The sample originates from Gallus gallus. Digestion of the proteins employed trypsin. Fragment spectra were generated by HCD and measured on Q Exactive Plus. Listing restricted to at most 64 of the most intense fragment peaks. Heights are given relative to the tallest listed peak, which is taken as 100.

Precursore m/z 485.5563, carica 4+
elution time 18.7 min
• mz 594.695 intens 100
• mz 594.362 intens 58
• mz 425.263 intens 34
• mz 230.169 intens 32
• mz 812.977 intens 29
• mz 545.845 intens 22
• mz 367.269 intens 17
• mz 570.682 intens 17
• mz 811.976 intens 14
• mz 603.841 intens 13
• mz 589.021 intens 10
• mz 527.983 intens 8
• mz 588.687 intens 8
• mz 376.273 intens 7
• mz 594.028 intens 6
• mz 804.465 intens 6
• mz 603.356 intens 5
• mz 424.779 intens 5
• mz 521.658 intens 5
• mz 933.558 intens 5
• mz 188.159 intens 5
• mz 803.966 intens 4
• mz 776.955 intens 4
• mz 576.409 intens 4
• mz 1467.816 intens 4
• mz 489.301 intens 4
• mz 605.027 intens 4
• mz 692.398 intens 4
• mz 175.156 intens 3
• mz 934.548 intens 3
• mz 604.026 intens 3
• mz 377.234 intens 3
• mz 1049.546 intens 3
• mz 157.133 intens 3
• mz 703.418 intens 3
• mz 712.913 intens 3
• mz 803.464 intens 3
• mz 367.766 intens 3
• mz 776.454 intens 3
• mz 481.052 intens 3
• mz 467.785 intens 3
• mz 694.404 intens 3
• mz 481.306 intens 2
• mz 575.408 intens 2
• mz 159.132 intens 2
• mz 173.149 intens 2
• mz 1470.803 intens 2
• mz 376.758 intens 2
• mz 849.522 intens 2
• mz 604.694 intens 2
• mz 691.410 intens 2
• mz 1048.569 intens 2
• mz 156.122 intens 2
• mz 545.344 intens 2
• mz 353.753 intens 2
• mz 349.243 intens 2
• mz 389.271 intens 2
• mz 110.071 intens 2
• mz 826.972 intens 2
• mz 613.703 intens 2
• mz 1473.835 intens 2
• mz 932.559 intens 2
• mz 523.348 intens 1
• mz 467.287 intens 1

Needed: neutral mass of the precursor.
Result 1938.196 Da; calc: (m/z − 1.00728) × 4.

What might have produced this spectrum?
[+229.1629]-FK[+229.1629]DLEDK[+229.1629]K[+229.1629] (secure, 99%)

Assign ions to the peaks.
whole tag	230.17
a1	349.24
y2²⁺	367.27
y1	376.27
b1	377.23
y3²⁺	424.78
b3²⁺	425.26
parent-H2O⁴⁺	481.05
parent-NH3⁴⁺	481.31
y4²⁺	489.30
y7³⁺	521.66
y5²⁺	545.85
y6-H2O²⁺	594.36
y6²⁺	603.36
b6²⁺	603.84
b3	849.52

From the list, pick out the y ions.
y1, y2, y3, y4, y5, y6 and y7.

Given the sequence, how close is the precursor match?
The mass error is 0.0 ppm, as the calculated m/z is 485.5563.